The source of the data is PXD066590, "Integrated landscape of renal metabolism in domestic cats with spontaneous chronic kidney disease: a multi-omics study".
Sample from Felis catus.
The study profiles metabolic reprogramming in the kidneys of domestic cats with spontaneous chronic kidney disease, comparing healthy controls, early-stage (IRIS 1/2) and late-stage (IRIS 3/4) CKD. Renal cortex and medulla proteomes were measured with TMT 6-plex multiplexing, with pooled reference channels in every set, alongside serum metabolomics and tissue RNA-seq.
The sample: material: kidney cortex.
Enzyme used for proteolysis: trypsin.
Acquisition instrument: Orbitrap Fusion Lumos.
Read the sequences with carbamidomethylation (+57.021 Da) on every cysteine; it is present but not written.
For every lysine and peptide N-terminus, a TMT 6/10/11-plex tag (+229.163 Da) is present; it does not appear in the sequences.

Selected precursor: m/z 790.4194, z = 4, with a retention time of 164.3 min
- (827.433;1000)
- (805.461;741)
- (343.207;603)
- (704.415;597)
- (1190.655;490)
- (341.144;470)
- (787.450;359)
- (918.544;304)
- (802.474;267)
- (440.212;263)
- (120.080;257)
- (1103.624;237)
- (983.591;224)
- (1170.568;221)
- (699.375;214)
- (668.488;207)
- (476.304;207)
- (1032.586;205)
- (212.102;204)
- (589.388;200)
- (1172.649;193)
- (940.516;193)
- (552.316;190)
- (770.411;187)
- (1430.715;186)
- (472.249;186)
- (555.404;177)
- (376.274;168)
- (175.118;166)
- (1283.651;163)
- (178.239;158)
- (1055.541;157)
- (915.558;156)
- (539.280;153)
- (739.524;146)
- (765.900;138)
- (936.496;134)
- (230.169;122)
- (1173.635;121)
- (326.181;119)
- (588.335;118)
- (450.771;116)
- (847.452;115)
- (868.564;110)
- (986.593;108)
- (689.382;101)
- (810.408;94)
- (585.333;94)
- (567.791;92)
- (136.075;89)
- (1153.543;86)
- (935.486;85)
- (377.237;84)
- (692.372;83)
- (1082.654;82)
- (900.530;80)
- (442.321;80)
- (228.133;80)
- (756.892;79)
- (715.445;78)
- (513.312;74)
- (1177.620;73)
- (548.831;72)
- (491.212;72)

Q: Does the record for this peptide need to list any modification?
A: No modifications to list.

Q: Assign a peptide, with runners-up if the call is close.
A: FVLDTLNASPNEVVFLDDIGANLEPAR 99%

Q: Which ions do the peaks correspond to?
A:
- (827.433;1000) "y8"
- (805.461;741) "b5"
- (343.207;603) "y3"
- (704.415;597) "b4"
- (1190.655;490) "b9"
- (341.144;470) "PNE internal"
- (787.450;359) "b5-H2O"
- (918.544;304) "b6"
- (802.474;267) "none"
- (440.212;263) "PNEV internal"
- (120.080;257) "immonium F"
- (1103.624;237) "b8"
- (983.591;224) "none"
- (1170.568;221) "y11"
- (699.375;214) "y6"
- (668.488;207) "none"
- (476.304;207) "b2"
- (1032.586;205) "b7"
- (212.102;204) "PN internal"
- (589.388;200) "b3"
- (1172.649;193) "b9-H2O"
- (940.516;193) "y9"
- (552.316;190) "none"
- (770.411;187) "y7"
- (1430.715;186) "y13"
- (472.249;186) "y4"
- (555.404;177) "none"
- (376.274;168) "none"
- (175.118;166) "y1"
- (1283.651;163) "y12"
- (178.239;158) "none"
- (1055.541;157) "y10"
- (915.558;156) "none"
- (539.280;153) "PNEVV internal"
- (739.524;146) "none"
- (765.900;138) "none"
- (936.496;134) "none"
- (230.169;122) "cleaved tag"
- (1173.635;121) "b9-NH3"
- (326.181;119) "y3-NH3"
- (588.335;118) "none"
- (450.771;116) "none"
- (847.452;115) "none"
- (868.564;110) "none"
- (986.593;108) "none"
- (689.382;101) "none"
- (810.408;94) "y8-NH3"
- (585.333;94) "y5"
- (567.791;92) "none"
- (136.075;89) "none"
- (1153.543;86) "y11-NH3"
- (935.486;85) "none"
- (377.237;84) "b1"
- (692.372;83) "none"
- (1082.654;82) "none"
- (900.530;80) "b6-H2O"
- (442.321;80) "none"
- (228.133;80) "LN internal"
- (756.892;79) "y14-NH3++"
- (715.445;78) "none"
- (513.312;74) "none"
- (1177.620;73) "none"
- (548.831;72) "none"
- (491.212;72) "FLDD internal"

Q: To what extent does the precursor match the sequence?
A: With a calculated m/z of 790.4197, the error comes to -0.4 ppm.

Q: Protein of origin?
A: AB hydrolase-1 domain-containing protein (EPHX2, A0ABI7ZL20), residues 167 to 193.

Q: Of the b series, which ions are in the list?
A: b1, b2, b3, b4, b5, b6, b7, b8 and b9.

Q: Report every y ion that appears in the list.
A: y1, y3, y4, y5, y6, y7, y8, y9, y10, y11, y12 and y13.